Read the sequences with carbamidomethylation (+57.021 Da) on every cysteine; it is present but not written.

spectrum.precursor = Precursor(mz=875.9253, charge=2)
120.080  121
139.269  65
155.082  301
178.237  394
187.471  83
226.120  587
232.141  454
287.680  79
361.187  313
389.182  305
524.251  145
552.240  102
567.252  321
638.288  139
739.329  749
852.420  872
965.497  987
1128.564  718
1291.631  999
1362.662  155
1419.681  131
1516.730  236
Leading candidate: FSPGAYYLLTAGYDGR - 0.99
Modified residues: none; Formula: C82H115N19O24; Calculated mass: 1749.8362 Da; Precursor error: -0.1 ppm; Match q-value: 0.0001; Observed mass: 1749.836 Da
Annotated peaks: y2 232.14 | y5 567.25 | y6 638.29 | y7 739.33 | y8 852.42 | y9 965.50 | y10 1128.56 | y11 1291.63 | y12 1362.66 | y13 1419.68 | y14 1516.73 | b4 389.18 | a4 361.19 | PG internal 155.08 | PGAYY internal 552.24 | immonium F 120.08

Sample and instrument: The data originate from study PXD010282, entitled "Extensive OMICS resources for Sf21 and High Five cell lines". Organisms in this study: Spodoptera frugiperda and Trichoplusia ni. The sample: strain: High Five; material: cells; extract: tryptic peptides, high pH reversed-phase prefractionated; method: MaxQuant Andromeda peak list, HCD FTMS. For digestion, trypsin was used. Fragments with a clear isotope pattern were recalculated as singly charged ions.